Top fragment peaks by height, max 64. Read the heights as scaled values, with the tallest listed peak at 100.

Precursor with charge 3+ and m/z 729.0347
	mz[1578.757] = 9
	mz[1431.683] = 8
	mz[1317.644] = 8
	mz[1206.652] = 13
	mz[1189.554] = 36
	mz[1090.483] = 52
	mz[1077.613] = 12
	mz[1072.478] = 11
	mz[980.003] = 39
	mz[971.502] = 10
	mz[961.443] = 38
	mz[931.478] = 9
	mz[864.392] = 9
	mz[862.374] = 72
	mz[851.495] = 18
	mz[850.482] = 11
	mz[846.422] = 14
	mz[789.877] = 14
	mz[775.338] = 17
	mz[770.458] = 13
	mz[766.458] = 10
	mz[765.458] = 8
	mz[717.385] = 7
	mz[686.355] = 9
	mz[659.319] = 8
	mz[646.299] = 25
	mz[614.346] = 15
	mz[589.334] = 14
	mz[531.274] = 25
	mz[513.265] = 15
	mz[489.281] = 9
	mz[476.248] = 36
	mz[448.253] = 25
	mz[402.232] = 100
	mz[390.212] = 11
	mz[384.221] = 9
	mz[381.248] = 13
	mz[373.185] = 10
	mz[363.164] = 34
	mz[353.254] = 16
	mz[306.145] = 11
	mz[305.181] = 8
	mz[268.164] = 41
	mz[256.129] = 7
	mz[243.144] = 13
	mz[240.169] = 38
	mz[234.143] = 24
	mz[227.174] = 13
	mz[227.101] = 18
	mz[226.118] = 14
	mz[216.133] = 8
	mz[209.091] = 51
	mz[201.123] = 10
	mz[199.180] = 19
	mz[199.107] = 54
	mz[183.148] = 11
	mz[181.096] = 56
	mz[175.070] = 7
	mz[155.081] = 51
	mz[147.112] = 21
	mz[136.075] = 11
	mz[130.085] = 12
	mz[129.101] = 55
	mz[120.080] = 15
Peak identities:
  120.080 immonium F
  129.101 y1-18
  130.085 y1-17
  147.112 y1
  155.081 int(PG)
  199.107 a2
  199.180 int(LI-28)
  209.091 b2-18
  216.133 y2-18
  227.101 b2
  227.174 int(LI)
  234.143 y2
  243.144 int(NK)
  256.129 int(PAS)
  268.164 int(PGL)
  305.181 y3
  306.145 b3-18
  363.164 b4-18
  381.248 int(PGLI)
  384.221 y4-18
  390.212 int(FNK)
  402.232 y4
  476.248 b5-18
  489.281 int(FNKV)
  513.265 y5-18
  531.274 y5
  589.334 b6-18
  646.299 y6
  659.319 y12(2+)
  775.338 y7
  789.877 y14(2+)
  846.422 y15(2+)
  862.374 y8
  931.478 y17(2+)
  961.443 y9
  980.003 y18(2+)
  1072.478 y10-18
  1077.613 b10-18
  1090.483 y10
  1189.554 y11
  1206.652 b11-18
  1317.644 y12
  1431.683 y13
  1578.757 y14
Best candidate: EPPGLIFNKVEVSEDEPASK
Confidence: very strong
Modifications: none
Theoretical neutral mass: 2184.0950 Da
Mass error: -5.8 ppm
Bond coverage: 17 of 19
Neutral mass: 2184.082 Da
Order not fixed by the main ion series: E1-P2, G4-L5

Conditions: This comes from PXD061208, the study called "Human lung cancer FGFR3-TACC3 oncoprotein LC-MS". Species sampled: Homo sapiens. Conditions of this sample: strain: A549; material: cell lysate immunoprecipitate; extract: anti-FLAG immunoprecipitation. The peptides result from digestion with trypsin. Note that the data were acquired on Orbitrap Exploris 480 with HCD fragmentation.